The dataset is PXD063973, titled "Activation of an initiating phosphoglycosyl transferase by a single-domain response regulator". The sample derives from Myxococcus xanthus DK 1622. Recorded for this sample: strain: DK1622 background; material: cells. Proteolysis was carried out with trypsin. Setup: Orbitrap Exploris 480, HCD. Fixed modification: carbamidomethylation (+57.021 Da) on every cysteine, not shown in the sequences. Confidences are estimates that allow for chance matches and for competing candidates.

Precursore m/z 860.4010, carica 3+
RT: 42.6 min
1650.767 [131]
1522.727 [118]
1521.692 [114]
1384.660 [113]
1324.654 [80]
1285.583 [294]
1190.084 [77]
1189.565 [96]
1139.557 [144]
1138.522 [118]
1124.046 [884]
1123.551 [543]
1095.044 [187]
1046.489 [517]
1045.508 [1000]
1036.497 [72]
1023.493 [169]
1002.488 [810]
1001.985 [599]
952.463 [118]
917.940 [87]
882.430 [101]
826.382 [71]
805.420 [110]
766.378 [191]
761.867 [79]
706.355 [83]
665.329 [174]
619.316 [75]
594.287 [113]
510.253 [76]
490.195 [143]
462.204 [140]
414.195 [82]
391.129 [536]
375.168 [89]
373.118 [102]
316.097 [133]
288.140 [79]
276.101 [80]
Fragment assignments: 594.287 [y6]; 665.329 [y7 +A]; 766.378 [y8 +T]; 952.463 [y9 +W]; 1023.493 [y10 +A]; 1138.522 [y11 +D]; 1285.583 [y12 +F]; 1384.660 [y13 +V]; 1521.692 [y14 +H]; 1650.767 [y15 +E]; 882.430 [y16^2 +I]; 917.940 [y17^2 +A]; 1001.985 [y19^2 +PA]; 1045.508 [y20^2 +S]; 1095.044 [y21^2 +V]; 1123.551 [y22^2 +G]; 391.129 [b4]; 490.195 [b5 +V]; 1036.497 [y20-H2O^2]; 316.097 [b3-H2O]; 373.118 [b4-H2O]; 462.204 [a5]; 276.101 [internal SMG]; 288.140 [internal MGV]; 375.168 [internal SMGV]; 1002.488 [y19^2 iso1]; 1124.046 [y22^2 iso1]
Shortlist:
#1 DSMGVSPAAIEHVFDAWTAGGFADK (confidence 99%)
Modified residues: none | Formula: C115H167N29O37S | Monoisotopic mass: 2578.1798 Da | Precursor error: +0.5 ppm | Backbone bonds with an ion: 16 of 24 | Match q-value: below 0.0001 | Protein's organism: Myxococcus xanthus | Precursor neutral mass: 2578.181 Da